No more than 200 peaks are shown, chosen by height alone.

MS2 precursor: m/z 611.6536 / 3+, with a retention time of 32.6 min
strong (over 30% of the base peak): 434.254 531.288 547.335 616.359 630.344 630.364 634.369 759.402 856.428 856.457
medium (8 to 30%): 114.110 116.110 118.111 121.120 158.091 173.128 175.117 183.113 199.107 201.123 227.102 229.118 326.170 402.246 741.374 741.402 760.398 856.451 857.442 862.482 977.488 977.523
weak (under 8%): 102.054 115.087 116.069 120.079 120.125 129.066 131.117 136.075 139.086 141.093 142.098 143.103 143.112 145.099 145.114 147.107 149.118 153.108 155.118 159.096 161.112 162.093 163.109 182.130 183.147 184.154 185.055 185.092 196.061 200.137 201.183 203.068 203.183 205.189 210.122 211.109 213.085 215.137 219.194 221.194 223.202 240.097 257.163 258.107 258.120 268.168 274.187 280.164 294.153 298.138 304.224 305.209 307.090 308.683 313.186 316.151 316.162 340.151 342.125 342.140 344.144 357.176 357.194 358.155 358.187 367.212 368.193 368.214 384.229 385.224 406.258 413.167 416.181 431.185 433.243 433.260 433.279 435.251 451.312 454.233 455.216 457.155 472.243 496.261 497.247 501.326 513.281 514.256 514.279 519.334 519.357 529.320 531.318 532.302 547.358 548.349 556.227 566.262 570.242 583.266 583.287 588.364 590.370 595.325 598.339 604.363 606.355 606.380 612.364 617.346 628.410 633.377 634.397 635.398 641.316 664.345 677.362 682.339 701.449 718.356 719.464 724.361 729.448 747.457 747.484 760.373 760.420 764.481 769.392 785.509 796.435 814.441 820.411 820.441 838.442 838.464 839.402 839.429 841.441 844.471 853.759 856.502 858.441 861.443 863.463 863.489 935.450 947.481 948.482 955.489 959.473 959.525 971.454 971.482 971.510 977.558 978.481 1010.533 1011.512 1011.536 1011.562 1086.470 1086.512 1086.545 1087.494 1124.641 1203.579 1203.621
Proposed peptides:
#1 [+304.2054]-ELSLDDPEVEQVR, probability 99%
Calculated mass: 1831.9470 Da
Precursor error: -4.4 ppm
Intensity explained: 58%
Bond coverage: 12 of 12
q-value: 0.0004
From protein: Prostaglandin E synthase 3 like (GFM2, A0ABI7WPD0)
Position in protein: 457-469
Observed mass: 1831.939 Da
Order taken from the database: none
Peak assignments: 175.117 y1, 274.187 y2, 402.246 y3, 531.288 y4, 630.364 y5, 759.402 y6, 856.451 y7, 971.482 y8, 1086.512 y9, 434.254 b1, 547.335 b2, 634.369 b3, 747.457 b4, 862.482 b5, 977.523 b6, 1203.621 b8, 158.091 y1-17, 257.163 y2-17, 385.224 y3-17, 513.281 y4-18, 514.256 y4-17, 741.402 y6-18, 838.442 y7-18, 839.429 y7-17, 529.320 b2-18, 616.359 b3-18, 729.448 b4-18, 844.471 b5-18, 406.258 a1, 606.380 a3, 719.464 a4, 173.128 int. LS-28, 183.113 int. LS-18, 199.107 int. PE-28, 201.123 int. LS, 227.102 int. PE, 229.118 int. LD, 240.097 int. EQ-18, 258.107 int. EQ, 298.138 int. SLD-18, 316.151 int. SLD, 326.170 int. PEV, 344.144 int. LDD, 357.176 int. VEQ, 455.216 int. PEVE, 457.155 int. DDPE, 682.339 int. PEVEQV, 102.054 imm(E), 114.110 reporter ion, 116.110 reporter ion, 118.111 reporter ion, 121.120 reporter ion, 159.096 y1-17 13C, 863.489 b5 13C

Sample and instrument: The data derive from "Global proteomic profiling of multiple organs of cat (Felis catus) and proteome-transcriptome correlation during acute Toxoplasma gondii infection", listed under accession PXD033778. Organism: Felis catus. Recorded for this sample: time: 7 days post-infection. Peptides were produced with trypsin as the protease. Analysis was carried out on TripleTOF 5600.